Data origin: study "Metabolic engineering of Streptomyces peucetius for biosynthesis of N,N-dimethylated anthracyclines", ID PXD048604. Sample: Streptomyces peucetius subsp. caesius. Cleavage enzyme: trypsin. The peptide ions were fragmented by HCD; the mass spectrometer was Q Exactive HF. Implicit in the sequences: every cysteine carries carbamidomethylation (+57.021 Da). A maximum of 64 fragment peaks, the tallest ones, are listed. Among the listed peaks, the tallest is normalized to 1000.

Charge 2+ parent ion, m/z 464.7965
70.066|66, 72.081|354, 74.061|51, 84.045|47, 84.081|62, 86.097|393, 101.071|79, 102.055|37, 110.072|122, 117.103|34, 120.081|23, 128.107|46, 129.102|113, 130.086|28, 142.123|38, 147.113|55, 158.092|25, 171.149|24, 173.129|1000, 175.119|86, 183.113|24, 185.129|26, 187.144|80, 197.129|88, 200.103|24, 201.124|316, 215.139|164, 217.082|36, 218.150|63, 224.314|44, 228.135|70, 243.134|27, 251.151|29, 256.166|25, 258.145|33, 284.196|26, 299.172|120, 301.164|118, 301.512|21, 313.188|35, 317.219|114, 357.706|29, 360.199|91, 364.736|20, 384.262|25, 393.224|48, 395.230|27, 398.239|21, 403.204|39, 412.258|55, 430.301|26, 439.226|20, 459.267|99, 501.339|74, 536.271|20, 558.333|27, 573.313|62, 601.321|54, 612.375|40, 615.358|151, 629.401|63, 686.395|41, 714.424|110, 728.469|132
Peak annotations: {"147.113": "y1 +K", "218.150": "y2 +A", "317.219": "y3 +V", "430.301": "y4 +I", "501.339": "y5 +A", "629.401": "y6 +Q", "728.469": "y7 +V", "364.736": "y7(2+)", "201.124": "b2 +TV", "612.375": "b6", "129.102": "y1-18", "130.086": "y1-17", "183.113": "b2-18", "74.061": "a1", "173.129": "a2", "185.129": "int(AI)", "200.103": "int(QA)", "228.135": "int(VQ)", "284.196": "int(AIV)", "299.172": "int(VQA)", "313.188": "int(QAI)", "398.239": "int(VVQA)", "412.258": "int(VQAI)", "72.081": "imm. V", "84.045": "imm. Q-17", "84.081": "imm. K-17", "86.097": "imm. L/I", "101.071": "imm. Q"}
Best match: TVVQAIVAK
P(correct): 0.99
Error: +3.4 ppm; Matched intensity: 63%; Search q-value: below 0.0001; Protein's organism: Streptomyces peucetius; Residues the ladder does not order: T1-V2
Looks chimeric with: LTVGVVGAGR (2+, m/z 464.78): y1 175.119, b2 215.139, y4 360.199, y5 459.267, y6 558.333, y7 615.358, y8 714.424